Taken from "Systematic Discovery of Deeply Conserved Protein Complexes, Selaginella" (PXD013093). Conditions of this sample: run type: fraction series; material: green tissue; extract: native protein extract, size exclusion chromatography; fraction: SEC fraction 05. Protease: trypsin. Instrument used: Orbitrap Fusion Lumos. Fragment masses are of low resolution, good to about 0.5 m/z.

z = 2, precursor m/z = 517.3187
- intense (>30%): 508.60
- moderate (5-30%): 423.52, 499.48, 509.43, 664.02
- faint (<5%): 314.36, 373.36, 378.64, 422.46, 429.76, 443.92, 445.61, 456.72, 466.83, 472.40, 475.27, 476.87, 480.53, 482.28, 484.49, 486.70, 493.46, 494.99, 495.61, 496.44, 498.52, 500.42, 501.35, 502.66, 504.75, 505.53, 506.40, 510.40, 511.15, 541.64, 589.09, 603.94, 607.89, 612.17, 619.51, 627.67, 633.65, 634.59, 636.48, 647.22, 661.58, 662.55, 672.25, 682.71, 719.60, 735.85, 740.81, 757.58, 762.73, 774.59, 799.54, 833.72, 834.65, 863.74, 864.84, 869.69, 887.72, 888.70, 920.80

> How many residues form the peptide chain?
Number of residues: 9.

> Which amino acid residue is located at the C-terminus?
K = lysine.

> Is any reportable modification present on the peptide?
None to report.

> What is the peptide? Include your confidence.
LGTEIFLLK (confidence 0.99)

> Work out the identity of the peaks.
508.60: p-18^2; 920.80: y8; 774.59: b7; 762.73: y6

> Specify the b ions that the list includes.
b7.

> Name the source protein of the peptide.
Uncharacterized protein (SELMODRAFT_75757, D8QQ02), residues 960 to 968; number of other genes with the same peptide: 1.

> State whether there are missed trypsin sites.
Zero missed sites.